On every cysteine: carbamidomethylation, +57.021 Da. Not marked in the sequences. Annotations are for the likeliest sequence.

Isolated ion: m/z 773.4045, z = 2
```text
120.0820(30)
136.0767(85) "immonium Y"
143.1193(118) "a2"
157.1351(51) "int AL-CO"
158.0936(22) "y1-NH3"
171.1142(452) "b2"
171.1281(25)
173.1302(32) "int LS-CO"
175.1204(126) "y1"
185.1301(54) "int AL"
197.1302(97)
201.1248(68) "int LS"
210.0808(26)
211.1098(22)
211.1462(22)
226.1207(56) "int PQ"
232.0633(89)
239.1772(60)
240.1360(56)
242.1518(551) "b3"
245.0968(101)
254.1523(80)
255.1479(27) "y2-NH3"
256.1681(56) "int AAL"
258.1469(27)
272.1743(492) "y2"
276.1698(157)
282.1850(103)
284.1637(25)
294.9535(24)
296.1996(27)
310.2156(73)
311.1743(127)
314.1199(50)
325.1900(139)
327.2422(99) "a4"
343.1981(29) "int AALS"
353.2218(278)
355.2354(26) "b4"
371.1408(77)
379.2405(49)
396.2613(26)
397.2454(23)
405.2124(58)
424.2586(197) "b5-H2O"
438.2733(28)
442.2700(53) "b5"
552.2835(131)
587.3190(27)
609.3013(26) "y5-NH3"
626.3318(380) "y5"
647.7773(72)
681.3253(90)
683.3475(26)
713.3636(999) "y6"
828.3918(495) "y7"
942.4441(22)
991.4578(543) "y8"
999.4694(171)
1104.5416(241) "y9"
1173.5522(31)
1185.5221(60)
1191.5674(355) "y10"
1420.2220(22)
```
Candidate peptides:
1. VAALSLYDSPQEPR, 0.99
PTMs: none | Calculated mass: 1544.7835 Da | From protein: Docking protein 2 (DOK2, O60496) | Residues: 351-364 | Precursor neutral mass: 1544.794 Da

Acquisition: Derived from Homo sapiens. Fragmentation technique: HCD.